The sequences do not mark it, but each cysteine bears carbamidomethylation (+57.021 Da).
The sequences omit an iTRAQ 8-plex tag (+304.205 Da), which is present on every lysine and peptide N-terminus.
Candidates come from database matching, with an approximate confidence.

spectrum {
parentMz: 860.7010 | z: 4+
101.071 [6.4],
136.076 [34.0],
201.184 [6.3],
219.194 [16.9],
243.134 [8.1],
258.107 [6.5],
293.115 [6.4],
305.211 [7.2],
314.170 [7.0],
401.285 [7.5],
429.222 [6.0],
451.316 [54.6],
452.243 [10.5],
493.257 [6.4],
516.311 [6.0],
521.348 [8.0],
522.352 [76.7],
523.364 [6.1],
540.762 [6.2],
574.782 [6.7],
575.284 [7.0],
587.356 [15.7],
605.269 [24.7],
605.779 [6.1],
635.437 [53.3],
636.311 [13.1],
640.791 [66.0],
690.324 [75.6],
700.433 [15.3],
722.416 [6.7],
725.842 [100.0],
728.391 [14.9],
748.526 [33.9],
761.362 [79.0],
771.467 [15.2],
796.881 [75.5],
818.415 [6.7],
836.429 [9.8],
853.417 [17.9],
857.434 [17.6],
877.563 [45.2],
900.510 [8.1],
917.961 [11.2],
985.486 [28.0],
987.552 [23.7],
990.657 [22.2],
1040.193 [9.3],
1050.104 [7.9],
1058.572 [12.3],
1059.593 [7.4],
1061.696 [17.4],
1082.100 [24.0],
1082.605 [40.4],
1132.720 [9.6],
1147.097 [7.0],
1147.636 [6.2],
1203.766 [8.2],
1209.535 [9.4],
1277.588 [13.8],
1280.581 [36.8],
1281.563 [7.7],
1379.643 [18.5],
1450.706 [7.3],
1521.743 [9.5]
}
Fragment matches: 401.29 y3 +LIR, 516.31 y4 +D, 587.36 y5 +A, 700.43 y6 +L, 771.47 y7 +A, 900.51 y8 +E, 987.55 y9 +S, 1058.57 y10 +A, 1082.10 y17^2, 452.24 b1 +M[+15.9949], 728.39 b3 +YI, 857.43 b4 +E, 985.49 b5 +Q, 1277.59 b7 +YE, 1050.10 y17-64^2, 101.07 imm(Q), 136.08 imm(Y), 305.21 cleaved tag, 1082.61 y17^2 iso1
Best candidate: M[+15.9949]YIEQYEPTKIDM[+15.9949]VASEALADLIR
Chance of being right: 0.99
Mods: oxidation on M1 and oxidation on M13
Mass error: -3.7 ppm
Matched intensity: 23%
Bond coverage: 13 of 23
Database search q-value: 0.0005
From protein: UDP-Glucose-Pyrophosphorylase/Phosphoglucomutase (UGP/PGM, B7GE51)
Protein's organism: Phaeodactylum tricornutum
Precursor neutral mass: 3438.775 Da

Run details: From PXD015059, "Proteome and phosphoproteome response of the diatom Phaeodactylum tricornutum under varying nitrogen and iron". The sample comes from Phaeodactylum tricornutum. Sample details: material: cells. enzyme=trypsin. Acquired on LTQ Orbitrap Velos.